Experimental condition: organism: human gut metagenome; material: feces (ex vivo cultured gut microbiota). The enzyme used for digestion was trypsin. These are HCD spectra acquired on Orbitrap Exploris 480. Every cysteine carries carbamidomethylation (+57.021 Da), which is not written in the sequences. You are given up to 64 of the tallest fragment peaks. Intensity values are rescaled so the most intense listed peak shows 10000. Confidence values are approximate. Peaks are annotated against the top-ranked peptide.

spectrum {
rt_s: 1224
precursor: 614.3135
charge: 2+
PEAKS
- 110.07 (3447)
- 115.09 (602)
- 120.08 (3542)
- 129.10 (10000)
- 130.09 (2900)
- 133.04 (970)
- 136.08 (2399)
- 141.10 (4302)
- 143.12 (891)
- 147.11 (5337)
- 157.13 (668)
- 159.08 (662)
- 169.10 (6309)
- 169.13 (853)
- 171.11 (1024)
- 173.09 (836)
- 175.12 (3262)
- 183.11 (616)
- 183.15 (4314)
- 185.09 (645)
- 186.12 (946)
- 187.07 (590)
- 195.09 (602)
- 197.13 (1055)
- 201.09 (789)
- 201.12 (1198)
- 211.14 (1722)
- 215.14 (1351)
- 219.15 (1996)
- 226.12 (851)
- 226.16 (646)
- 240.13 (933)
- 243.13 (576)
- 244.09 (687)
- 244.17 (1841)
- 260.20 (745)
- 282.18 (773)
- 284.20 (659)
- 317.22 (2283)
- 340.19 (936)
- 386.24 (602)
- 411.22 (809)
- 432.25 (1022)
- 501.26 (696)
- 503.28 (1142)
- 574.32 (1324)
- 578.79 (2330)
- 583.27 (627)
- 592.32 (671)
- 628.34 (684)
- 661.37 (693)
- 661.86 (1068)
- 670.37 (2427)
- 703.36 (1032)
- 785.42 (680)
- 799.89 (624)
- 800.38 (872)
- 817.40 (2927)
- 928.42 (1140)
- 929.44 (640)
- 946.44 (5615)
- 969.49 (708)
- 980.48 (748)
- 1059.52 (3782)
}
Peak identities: y1 +K at 147.11 | y2 +L at 260.20 | y3 +G at 317.22 | y4 +N(deam) at 432.25 | y5 +A at 503.28 | y6 +A at 574.32 | y7 +E at 703.36 | y8 +N at 817.40 | y9 +E at 946.44 | y10 +I at 1059.52 | y11^2+ +P at 578.79 | b2 +AP at 169.10 | b3 +I at 282.18 | b4 +E at 411.22 | y1-H2O at 129.10 | y1-NH3 at 130.09 | y8-NH3 at 800.38 | y9-H2O at 928.42 | a2 at 141.10 | GL-CO internal at 143.12 | AN(deam)-CO internal at 159.08 | GL internal at 171.11 | EA-CO internal at 173.09 | PI-CO internal at 183.15 | AN(deam) internal at 187.07 | EA internal at 201.09 | PI internal at 211.14 | IE-CO internal at 215.14 | IE internal at 243.13 | EN internal at 244.09 | PIE internal at 340.19 | PIENE internal at 583.27
Peptide call: APIENEAAN(deam)GLK 99%
Precursor mass error: -1.5 ppm; Matched intensity: 65%; Precursor neutral mass: 1226.612 Da; Order taken from the database: none